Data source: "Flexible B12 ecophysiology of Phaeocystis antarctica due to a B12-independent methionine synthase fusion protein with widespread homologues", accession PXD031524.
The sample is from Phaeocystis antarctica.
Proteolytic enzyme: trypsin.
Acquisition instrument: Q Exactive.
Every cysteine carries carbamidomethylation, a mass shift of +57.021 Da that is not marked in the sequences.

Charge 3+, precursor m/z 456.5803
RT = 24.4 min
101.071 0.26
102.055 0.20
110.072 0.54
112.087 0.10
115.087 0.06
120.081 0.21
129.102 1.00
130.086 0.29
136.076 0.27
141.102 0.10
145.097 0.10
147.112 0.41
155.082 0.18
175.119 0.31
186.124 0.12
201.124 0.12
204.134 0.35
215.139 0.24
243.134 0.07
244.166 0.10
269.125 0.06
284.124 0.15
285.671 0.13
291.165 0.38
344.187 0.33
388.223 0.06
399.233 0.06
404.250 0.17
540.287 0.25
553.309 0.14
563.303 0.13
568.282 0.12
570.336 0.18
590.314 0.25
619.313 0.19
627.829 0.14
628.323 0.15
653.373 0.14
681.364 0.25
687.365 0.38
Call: IERPGQPGELSGK (0.99)
PTMs: none; Theoretical neutral mass: 1366.7205 Da; Error: -1.0 ppm; Matched intensity: 70%; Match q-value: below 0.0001; Taxon: Phaeocystis antarctica; Precursor neutral mass: 1366.719 Da; Order not shown by the fragments: P4-G5, G8-E9
Fragment annotation:
y1 147.11
y2 204.13
y3 291.17
y4 404.25
y6 590.31
y7 687.37
y7(2+) 344.19
y11(2+) 563.30
y12(2+) 627.83
b2 243.13
b3 399.23
b5 553.31
b6 681.36
y1-H2O 129.10
y1-NH3 130.09
y2-H2O 186.12
y12-NH3(2+) 619.31
a2 215.14
a6 653.37
int(PG) 155.08
int(LS) 201.12
int(PGE) 284.12
imm. Q 101.07
imm. E 102.06
imm. R-NH3 112.09